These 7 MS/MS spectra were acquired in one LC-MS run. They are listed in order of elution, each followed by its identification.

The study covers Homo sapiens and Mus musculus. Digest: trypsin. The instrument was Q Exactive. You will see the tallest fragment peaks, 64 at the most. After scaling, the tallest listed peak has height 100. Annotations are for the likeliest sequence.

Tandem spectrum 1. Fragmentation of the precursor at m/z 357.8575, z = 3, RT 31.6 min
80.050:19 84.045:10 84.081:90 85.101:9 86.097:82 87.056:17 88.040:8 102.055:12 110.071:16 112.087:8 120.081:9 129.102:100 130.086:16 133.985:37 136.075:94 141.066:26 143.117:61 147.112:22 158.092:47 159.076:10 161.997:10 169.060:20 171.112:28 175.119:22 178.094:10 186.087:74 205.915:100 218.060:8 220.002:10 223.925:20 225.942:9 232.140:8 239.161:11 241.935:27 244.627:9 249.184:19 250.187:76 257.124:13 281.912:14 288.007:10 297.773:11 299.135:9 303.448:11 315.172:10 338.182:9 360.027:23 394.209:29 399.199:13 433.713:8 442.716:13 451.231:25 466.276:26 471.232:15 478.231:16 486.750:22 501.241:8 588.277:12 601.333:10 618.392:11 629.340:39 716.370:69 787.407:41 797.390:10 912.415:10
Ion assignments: y1-H2O at 129.102, Y immonium at 136.075, K-NH3 immonium at 84.081, y5 at 716.370, a2 at 143.117, y6 at 787.407, y4 at 629.340, y6(2+) at 394.209, b2 at 171.112, y3 at 466.276, y7(2+) at 451.231, y8(2+) at 486.750, y1 at 147.112, N immonium at 87.056, y8-NH3(2+) at 478.231, y1-NH3 at 130.086, y7-NH3(2+) at 442.716, int(ANA) at 257.124, b6-H2O at 588.277, y4(2+) at 315.172, b4-H2O at 338.182, R-NH3 immonium at 112.087
Candidates, best first:
- VANASYYRK 99%
PTMs: none; Error: -0.2 ppm; Cleavages seen: 7 of 8

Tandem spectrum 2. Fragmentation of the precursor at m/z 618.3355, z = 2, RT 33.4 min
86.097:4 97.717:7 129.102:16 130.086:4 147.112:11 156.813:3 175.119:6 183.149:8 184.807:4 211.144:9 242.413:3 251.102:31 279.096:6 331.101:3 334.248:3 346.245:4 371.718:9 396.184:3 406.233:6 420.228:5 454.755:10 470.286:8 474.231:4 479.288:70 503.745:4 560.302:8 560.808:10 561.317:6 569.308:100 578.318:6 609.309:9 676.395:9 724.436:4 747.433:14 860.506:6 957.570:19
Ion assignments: y9(2+) at 479.288, a2 at 251.102, y9 at 957.570, y1-H2O at 129.102, y7 at 747.433, y1 at 147.112, int(PL) at 211.144, y6 at 676.395, int(PL-CO) at 183.149, y9-H2O(2+) at 470.286, b2 at 279.096, y1-NH3 at 130.086, L/I immonium at 86.097, y3 at 346.245
Candidates, best first:
- DYPLASKDAKK 99%
PTMs: none; Error: +0.6 ppm; Cleavages seen: 5 of 10

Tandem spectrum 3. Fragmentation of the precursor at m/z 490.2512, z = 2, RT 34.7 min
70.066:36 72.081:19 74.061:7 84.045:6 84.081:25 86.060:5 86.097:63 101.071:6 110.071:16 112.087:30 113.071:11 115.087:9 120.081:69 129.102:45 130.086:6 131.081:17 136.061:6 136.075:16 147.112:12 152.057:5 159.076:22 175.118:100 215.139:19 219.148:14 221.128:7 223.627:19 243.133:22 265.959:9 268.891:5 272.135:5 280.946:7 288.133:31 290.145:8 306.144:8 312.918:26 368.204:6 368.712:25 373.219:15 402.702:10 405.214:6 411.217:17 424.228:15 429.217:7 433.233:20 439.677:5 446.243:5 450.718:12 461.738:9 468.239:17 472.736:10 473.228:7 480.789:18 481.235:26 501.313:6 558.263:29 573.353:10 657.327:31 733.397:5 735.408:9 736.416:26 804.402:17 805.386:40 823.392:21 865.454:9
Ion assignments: y1 at 175.118, F immonium at 120.081, b7 at 805.386, y5-NH3 at 657.327, b3-H2O at 288.133, R-NH3 immonium at 112.087, y4-NH3 at 558.263, b2 at 159.076, V immonium at 72.081, a2 at 131.081, y6(2+) at 411.217, y6-NH3 at 804.402, y6-NH3(2+) at 402.702, y7(2+) at 461.738, y2 at 290.145, b3 at 306.144, T immonium at 74.061, y3-NH3 at 429.217, E-H2O immonium at 84.045, b4 at 405.214, y3 at 446.243, y2-H2O at 272.135
Candidates, best first:
- GTFVERDR 99%
PTMs: none; Error: -0.5 ppm; Cleavages seen: 7 of 7; Protein's organism: Homo sapiens

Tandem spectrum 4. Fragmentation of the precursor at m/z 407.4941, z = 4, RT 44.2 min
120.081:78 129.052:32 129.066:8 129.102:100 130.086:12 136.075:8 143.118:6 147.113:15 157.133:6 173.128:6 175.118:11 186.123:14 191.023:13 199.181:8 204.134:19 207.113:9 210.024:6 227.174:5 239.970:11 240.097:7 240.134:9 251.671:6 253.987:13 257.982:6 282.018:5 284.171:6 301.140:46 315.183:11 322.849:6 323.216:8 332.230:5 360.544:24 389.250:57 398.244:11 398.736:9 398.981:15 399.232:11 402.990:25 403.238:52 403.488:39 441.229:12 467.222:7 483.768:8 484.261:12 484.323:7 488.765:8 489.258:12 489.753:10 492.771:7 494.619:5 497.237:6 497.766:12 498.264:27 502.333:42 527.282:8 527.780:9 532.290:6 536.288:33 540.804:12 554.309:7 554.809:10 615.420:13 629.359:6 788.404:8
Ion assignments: y1-H2O at 129.102, y4 at 389.250, parent-NH3(4+) at 403.238, y5 at 502.333, parent-NH3(4+)+i at 403.488, b8-NH3(2+) at 498.264, parent-H2O(4+) at 402.990, y2 at 204.134, y1 at 147.113, y2-H2O at 186.123, y6 at 615.420, y1-NH3 at 130.086, b8-H2O(2+) at 497.766, b7-H2O(2+) at 441.229, b9-H2O(2+)+i at 554.809, b9-H2O(2+) at 554.309, b2-NH3 at 240.097, b4-NH3 at 497.237, y5(2+) at 251.671, y3 at 332.230
Candidates, best first:
- QQKEEQKIILGKGK 90%
PTMs: none; Error: +0.5 ppm; Cleavages seen: 6 of 13

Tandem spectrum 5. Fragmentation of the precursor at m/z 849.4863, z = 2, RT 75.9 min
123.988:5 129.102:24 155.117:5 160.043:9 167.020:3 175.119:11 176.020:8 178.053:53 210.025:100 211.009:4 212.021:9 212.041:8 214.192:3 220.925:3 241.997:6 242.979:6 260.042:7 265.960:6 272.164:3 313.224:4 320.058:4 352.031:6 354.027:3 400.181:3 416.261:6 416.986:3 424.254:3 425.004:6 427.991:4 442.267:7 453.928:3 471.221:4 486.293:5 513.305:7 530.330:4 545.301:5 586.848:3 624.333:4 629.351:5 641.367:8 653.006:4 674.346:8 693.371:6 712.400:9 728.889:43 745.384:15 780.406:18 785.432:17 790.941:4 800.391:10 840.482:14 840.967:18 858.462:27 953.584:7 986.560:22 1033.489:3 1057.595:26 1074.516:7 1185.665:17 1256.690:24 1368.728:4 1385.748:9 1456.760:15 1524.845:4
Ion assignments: y13(2+) at 728.889, y7 at 858.462, y9 at 1057.595, y11 at 1256.690, y8 at 986.560, parent-NH3(2+) at 840.967, y10 at 1185.665, y14(2+) at 785.432, y13 at 1456.760, y6 at 745.384, b8 at 840.482, y1 at 175.119, b7 at 712.400, y12 at 1385.748, y5 at 674.346, b6 at 641.367, b5 at 513.305, b4 at 442.267, b9 at 953.584, y12(2+) at 693.371, y3 at 416.261, y4 at 545.301, b6-NH3 at 624.333, y12-NH3 at 1368.728, b3 at 313.224, int(AEAQ) at 400.181, a2 at 214.192, b4-H2O at 424.254
Candidates, best first:
- KIAEAQAKLAEEQLR 90%
PTMs: none; Error: +6.4 ppm; Cleavages seen: 13 of 14

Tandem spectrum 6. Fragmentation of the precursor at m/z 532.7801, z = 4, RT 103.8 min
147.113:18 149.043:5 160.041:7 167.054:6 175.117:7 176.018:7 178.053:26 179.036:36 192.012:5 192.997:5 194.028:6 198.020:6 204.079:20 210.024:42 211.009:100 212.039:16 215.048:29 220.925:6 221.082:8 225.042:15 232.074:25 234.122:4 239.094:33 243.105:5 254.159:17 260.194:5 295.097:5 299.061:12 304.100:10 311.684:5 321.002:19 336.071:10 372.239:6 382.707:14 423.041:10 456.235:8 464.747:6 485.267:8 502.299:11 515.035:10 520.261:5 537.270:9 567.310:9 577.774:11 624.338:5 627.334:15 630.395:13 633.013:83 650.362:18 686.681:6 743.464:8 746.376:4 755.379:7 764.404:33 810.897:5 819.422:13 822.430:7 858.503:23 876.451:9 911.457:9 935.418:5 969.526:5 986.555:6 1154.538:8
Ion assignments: y16(3+) at 633.013, b2 at 232.074, y7 at 858.503, a2 at 204.079, y1 at 147.113, int(PRPEGL) at 650.362, y5 at 630.395, y4 at 502.299, y9(2+) at 567.310, y6 at 743.464, y4-NH3 at 485.267, y14(2+) at 822.430, y6(2+) at 372.239, y8 at 986.555, y2 at 260.194, y10(2+) at 624.338, y8-NH3 at 969.526
Candidates, best first:
- AC[Carbamidomethyl]PRPEGLNFQDLKNQLK 99%
PTMs: carbamidomethylation on C2; Error: +0.8 ppm; Cleavages seen: 11 of 17; Protein's organism: Homo sapiens

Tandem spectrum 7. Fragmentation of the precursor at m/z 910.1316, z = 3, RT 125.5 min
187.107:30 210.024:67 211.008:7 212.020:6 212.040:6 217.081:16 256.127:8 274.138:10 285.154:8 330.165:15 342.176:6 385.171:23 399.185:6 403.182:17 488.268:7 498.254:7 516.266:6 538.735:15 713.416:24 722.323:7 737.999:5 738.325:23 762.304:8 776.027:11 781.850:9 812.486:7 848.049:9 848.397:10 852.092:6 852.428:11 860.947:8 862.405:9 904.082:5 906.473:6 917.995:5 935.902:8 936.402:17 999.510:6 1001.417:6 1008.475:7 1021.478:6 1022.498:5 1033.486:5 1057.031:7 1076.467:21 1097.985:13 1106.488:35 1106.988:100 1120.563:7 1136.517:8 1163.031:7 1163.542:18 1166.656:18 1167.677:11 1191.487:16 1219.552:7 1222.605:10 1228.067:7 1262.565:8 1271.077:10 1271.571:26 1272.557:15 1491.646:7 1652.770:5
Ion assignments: y6 at 713.416, y11 at 1166.656, y15-NH3(2+) at 852.428, y21(2+) at 1222.605, b13(2+) at 781.850, b3 at 285.154, y15(2+) at 860.947, b9 at 1008.475, y19(2+) at 1120.563, y7 at 812.486, b4 at 342.176
Candidates, best first:
- GVQGFQDYIEKHC[Carbamidomethyl]PSAVVPVELQK 90%
PTMs: carbamidomethylation on C13; Error: +1.4 ppm; Cleavages seen: 7 of 23